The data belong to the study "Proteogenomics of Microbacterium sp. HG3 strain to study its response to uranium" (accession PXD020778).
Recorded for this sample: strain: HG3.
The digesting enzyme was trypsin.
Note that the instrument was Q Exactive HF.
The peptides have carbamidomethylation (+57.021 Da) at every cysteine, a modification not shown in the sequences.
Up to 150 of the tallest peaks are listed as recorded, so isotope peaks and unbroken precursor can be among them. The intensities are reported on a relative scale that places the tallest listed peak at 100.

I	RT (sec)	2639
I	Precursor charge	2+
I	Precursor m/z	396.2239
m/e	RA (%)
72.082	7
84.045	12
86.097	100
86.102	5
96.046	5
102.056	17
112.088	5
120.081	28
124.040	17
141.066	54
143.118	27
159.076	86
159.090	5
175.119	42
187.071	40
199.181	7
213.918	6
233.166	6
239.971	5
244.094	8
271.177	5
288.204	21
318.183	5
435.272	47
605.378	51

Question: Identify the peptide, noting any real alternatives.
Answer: GEGIFLR
Reliability: firm, 99%

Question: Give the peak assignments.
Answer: 175.119 y1 +R | 288.204 y2 +L | 435.272 y3 +F | 605.378 y5 +GI | 187.071 b2 +GE | 244.094 b3 +G | 271.177 y2-NH3 | 159.076 a2 | 318.183 int. GIF | 84.045 imm E-H2O | 86.097 imm L/I | 102.056 imm E | 112.088 imm R-NH3 | 120.081 imm F

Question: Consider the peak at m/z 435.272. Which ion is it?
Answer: The m/z 435.272 peak is y3, meaning the last 3 residues (FLR), charge 1+.

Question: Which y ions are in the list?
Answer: y1, y2, y3 and y5.